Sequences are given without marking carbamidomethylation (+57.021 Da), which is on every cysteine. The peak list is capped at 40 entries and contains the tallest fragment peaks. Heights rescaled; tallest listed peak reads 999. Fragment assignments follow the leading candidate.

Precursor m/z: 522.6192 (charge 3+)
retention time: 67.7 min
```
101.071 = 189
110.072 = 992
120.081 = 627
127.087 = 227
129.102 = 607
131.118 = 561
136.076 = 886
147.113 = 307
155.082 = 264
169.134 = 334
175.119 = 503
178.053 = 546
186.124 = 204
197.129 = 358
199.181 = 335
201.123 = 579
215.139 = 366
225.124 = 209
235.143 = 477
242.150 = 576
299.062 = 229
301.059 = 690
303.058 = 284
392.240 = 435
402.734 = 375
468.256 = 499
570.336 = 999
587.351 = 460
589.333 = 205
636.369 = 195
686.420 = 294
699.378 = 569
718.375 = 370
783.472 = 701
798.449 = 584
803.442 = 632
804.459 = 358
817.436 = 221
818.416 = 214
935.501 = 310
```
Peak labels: y1 at 175.119; y5 at 570.336; y6 at 699.378; y7 at 798.449; y8 at 935.501; y8^2 at 468.256; b2 at 242.150; y10-H2O^2 at 589.333; y12-NH3^2 at 718.375; b2-NH3 at 225.124; imm(Q) at 101.071; imm(H) at 110.072; imm(F) at 120.081
Candidate: IQELFHVEPGLQR
Confidence: near certain
PTMs: none; Chemical formula: C71H112N20O20; Calculated mass: 1564.8362 Da; Error: -0.3 ppm; Explained intensity: 37%; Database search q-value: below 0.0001; Source protein: E3 ubiquitin-protein ligase UHRF1 (UHRF1, Q96T88); Precursor neutral mass: 1564.836 Da; Residues whose order the peaks leave open: I1-Q2, E3-F5, P9-Q12

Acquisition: The sample was taken from Homo sapiens. Conditions of this sample: strain: U2OS; material: cells. The digestion used trypsin. Which instrument? Q Exactive.